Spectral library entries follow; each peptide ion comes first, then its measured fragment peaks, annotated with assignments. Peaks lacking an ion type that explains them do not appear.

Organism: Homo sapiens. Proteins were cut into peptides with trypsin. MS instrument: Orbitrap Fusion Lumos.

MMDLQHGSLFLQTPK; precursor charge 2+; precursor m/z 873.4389
BEGIN PEAKS
147.112,15% = y1
201.123,16% = SL internal
226.154,21% = y2-H2O
244.165,100% = y2
345.214,23% = y3
378.116,57% = b3
990.560,46% = y9
1127.615,45% = y10
1160.541,29% = b10
1273.609,22% = b11
1401.678,22% = b12
END PEAKS
Confidence in the match: 99%

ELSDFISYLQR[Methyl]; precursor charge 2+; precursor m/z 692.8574
BEGIN PEAKS
136.075,7% = Imm-Y
175.072,1% = SD-CO internal
185.056,2% = SD-H2O internal
189.134,4% = y1
201.123,2% = LS internal
203.066,6% = SD internal
215.139,64% = a2
223.107,2% = SY-CO internal
225.123,15% = b2-H2O
233.164,3% = FI-CO internal
243.133,11% = b2
251.103,2% = SY internal
261.159,2% = FI internal
300.167,7% = y2-NH3
312.155,7% = b3-H2O
316.151,3% = LSD internal
317.191,8% = y2
332.123,2% = SDF-H2O internal
350.134,10% = SDF internal
364.185,2% = ISY internal
413.251,3% = y3-NH3
427.182,22% = b4-H2O
430.277,11% = y3
445.196,4% = b4
463.217,3% = LSDF internal
564.265,4% = a5
574.251,6% = b5-H2O
576.310,3% = y4-NH3
592.259,4% = b5
593.340,15% = y4
663.345,3% = y5-NH3
680.372,100% = y5
775.445,2% = y6-H2O
793.455,57% = y6
940.522,38% = y7
1055.550,26% = y8
1124.578,2% = y9-H2O
1125.559,3% = y9-NH3
1142.580,66% = y9
END PEAKS
Confidence in the match: 90%

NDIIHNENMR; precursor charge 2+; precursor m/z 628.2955
BEGIN PEAKS
175.118,11% = y1
202.082,11% = a2
212.066,4% = b2-H2O
213.051,3% = b2-NH3
223.154,4% = IH-CO internal
230.076,65% = b2
251.150,6% = IH internal
252.108,7% = HN internal
306.160,4% = y2
315.165,5% = a3
326.134,5% = b3-NH3
343.161,48% = b3
400.677,29% = y6^2
420.202,10% = y3
457.219,6% = y7^2
513.762,6% = y8^2
549.246,11% = y4
593.302,4% = b5
619.288,3% = prec-H2O^2
619.785,5% = prec-NH3^2
646.262,7% = y5-NH3
663.289,48% = y5
783.319,7% = y6-NH3
800.347,100% = y6
913.430,54% = y7
END PEAKS
Confidence in the match: 99%